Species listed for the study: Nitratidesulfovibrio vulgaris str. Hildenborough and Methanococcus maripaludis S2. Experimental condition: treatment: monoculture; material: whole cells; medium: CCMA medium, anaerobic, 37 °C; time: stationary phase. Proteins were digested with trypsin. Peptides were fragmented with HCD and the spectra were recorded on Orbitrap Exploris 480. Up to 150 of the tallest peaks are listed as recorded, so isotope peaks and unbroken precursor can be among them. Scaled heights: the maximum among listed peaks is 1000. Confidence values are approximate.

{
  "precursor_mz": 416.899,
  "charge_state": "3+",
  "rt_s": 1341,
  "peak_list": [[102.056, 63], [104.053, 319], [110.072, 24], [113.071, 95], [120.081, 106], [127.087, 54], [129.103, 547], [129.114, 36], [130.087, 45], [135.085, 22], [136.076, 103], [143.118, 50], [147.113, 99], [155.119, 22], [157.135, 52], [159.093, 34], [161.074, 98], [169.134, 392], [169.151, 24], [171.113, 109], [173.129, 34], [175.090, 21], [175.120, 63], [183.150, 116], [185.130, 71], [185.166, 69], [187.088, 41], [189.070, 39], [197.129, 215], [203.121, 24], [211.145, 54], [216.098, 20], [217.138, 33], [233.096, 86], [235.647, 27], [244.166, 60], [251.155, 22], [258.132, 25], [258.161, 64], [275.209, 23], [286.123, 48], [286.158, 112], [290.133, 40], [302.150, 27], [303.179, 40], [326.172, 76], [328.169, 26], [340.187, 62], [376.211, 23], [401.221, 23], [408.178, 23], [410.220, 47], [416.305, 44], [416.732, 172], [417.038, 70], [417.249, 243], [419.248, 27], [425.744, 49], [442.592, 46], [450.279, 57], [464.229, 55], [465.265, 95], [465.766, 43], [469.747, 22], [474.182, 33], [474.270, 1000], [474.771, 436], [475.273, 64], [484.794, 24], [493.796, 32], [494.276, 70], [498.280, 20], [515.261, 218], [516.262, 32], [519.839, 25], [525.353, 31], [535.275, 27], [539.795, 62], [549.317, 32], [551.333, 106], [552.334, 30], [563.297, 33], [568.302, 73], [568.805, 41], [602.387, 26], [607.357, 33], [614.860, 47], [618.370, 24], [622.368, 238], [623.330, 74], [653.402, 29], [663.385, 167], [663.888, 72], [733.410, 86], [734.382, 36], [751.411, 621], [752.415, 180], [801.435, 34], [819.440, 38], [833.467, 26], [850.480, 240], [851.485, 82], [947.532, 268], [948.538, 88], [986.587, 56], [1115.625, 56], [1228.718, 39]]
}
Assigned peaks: y1+ +K at 147.113, y3+ +FR at 450.279, y4+ +T at 551.333, y5+ +A at 622.368, y6+ +E at 751.411, y6++ at 376.211, y7+ +V at 850.480, y7++ at 425.744, y8+ +P at 947.532, y8++ at 474.270, y9++ +M at 539.795, y10++ +G at 568.302, b2+ +IG at 171.113, b3+ +M at 302.150, b5+ +PV at 498.280, y1-H2O+ at 129.103, y1-NH3+ at 130.087, y5-NH3++ at 303.179, y6-H2O+ at 733.410, y6-NH3+ at 734.382, y8-H2O++ at 465.265, a2+ at 143.118, int. GM-CO at 161.074, int. PV-CO at 169.134, int. GM at 189.070, int. PV at 197.129, int. GMP at 286.123, int. PVE at 326.172, int. MPV at 328.169, E immonium at 102.056, M immonium at 104.053, F immonium at 120.081, R immonium at 129.114, y8-H2O++ isotope at 465.766, y8++ isotope at 474.771, y8++ 2nd isotope at 475.273, y4+ isotope at 552.334, y10++ isotope at 568.805, y6+ isotope at 752.415, y7+ isotope at 851.485, y8+ isotope at 948.538
Top candidate: IGMPVEATFRK (prob. 0.99)
PTMs: none
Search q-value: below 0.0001
Organism: Methanococcus maripaludis